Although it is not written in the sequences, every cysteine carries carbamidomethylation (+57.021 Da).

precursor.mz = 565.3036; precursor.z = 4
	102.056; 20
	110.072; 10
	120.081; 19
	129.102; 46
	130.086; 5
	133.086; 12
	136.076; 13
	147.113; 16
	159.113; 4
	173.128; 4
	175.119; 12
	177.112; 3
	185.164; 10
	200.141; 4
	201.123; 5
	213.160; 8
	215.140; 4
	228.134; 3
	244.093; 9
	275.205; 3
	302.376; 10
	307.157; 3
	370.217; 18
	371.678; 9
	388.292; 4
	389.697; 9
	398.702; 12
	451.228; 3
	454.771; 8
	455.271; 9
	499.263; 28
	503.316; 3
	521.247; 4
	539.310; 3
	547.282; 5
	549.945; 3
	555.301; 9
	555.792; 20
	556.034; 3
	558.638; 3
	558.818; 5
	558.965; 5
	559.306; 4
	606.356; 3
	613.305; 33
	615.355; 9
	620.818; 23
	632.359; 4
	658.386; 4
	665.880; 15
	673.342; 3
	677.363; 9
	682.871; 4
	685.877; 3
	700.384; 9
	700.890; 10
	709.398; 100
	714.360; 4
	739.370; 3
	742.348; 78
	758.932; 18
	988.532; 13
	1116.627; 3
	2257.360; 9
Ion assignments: 147.113 [y_1 +K] | 275.205 [y_2 +K] | 388.292 [y_3 +L] | 503.316 [y_4 +D] | 632.359 [y_5 +E] | 988.532 [y_8 +DQL] | 1116.627 [y_9 +K] | 558.818 [y_9 2+] | 615.355 [y_10 2+ +L] | 665.880 [y_11 2+ +T] | 709.398 [y_12 2+ +S] | 758.932 [y_13 2+ +V] | 370.217 [b_3 +RNV] | 499.263 [b_4 +E] | 613.305 [b_5 +N] | 307.157 [b_5 2+] | 742.348 [b_6 +E] | 371.678 [b_6 2+] | 129.102 [y_1-H2O] | 130.086 [y_1-NH3] | 606.356 [y_10-H2O 2+] | 700.890 [y_12-NH3 2+] | 215.140 [internal TL] | 244.093 [internal EN] | 102.056 [imm(E)]
Proposed sequence: RNVENEVSTLKDQLEDLKK [confident, 99%]
Modified residues: none
Elemental formula: C95H164N28O35
Monoisotopic mass: 2257.1914 Da
Error: -2.7 ppm
Intensity explained: 62%
Bond coverage: 14 of 18
Protein match: Rho-associated protein kinase 1 (ROCK1, Q13464)
Protein's organism: Homo sapiens

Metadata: Derived from Homo sapiens. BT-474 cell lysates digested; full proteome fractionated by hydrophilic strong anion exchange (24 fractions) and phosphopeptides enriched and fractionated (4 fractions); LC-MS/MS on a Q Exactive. Recorded for this sample: material: cultured breast cancer cells. Cleaved with trypsin. Precursor fragmentation: HCD.